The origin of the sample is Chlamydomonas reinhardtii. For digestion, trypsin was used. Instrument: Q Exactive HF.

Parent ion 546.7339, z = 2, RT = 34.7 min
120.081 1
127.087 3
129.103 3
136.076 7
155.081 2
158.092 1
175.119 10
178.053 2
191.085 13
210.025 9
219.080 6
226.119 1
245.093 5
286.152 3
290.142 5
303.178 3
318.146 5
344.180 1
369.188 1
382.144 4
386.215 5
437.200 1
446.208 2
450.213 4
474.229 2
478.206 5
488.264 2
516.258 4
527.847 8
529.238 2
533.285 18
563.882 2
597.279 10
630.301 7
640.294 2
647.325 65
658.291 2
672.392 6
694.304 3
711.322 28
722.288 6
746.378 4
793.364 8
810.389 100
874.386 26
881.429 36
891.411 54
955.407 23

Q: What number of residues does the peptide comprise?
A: Residues: 8.

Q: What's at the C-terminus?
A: R = arginine.

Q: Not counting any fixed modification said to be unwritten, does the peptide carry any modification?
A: Yes, modified as follows: oxidation on M1 and oxidation on M6.

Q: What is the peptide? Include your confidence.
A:
- M[Oxidation]AYNFM[Oxidation]QR (0.99)

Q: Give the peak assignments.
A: 810.389 y6-CH4SO, 647.325 y5-CH4SO, 881.429 y7-CH4SO, 711.322 y5, 874.386 y6, 533.285 y4-CH4SO, 191.085 a2, 175.119 y1, 597.279 y4, 136.076 immonium Y, 219.080 b2, 318.146 b3-CH4SO, 386.215 y3-CH4SO, 382.144 b3, 450.213 y3, 286.152 y2-NH3, 303.178 y2, 694.304 y5-NH3, 155.081 b2-CH4SO, 120.081 immonium F, 158.092 y1-NH3

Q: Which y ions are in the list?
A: y1, y2, y3, y4, y5 and y6.

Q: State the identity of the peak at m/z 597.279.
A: The identity of the m/z 597.279 peak is y4: the last 4 residues (FMQR), charge 1+.

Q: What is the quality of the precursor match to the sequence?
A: Compared with the calculated m/z (546.7337), the error amounts to +0.4 ppm.